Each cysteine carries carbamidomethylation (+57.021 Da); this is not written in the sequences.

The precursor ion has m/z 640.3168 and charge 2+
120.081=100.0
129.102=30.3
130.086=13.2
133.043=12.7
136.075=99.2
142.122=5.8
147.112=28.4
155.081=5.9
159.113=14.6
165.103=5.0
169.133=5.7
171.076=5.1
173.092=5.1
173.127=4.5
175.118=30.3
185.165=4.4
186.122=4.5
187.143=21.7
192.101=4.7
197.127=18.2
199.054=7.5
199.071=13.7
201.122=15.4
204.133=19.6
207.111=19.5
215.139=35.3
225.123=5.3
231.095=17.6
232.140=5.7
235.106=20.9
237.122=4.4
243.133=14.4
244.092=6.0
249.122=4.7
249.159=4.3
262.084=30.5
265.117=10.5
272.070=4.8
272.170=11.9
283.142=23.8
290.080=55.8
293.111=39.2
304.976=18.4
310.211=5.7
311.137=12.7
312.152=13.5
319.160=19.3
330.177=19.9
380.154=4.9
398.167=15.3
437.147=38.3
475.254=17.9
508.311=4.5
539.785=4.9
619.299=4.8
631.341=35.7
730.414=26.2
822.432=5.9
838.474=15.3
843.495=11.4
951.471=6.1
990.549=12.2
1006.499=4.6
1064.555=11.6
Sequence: CEFLVGVGVDGK, probability 0.99
Chemical formula: C56H90N14O18S | Explained intensity: 42% | Cleavages seen: 8 of 11 | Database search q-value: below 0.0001 | Source protein: tRNA (uracil-5-)-methyltransferase homolog A (Trmt2a, Q8BNV1) | Organism: Mus musculus | Order not fixed by the main ion series: C1-E2, G6-V7, G8-V9
Fragment assignments:
- immonium F, 120.08
- y1-H2O, 129.10
- y1-NH3, 130.09
- a1, 133.04
- y1, 147.11
- y2-H2O, 186.12
- y2, 204.13
- a2, 262.08
- b2-H2O, 272.07
- b2, 290.08
- y3, 319.16
- b3, 437.15
- y5, 475.25
- y7, 631.34
- y8, 730.41
- y9, 843.50
- y10, 990.55

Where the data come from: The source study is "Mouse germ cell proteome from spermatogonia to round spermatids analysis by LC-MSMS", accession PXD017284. Source organism: Mus musculus. Conditions of this sample: material: male germ cells; fraction: fraction 1. The digesting enzyme was trypsin. Acquired on Q Exactive HF with HCD.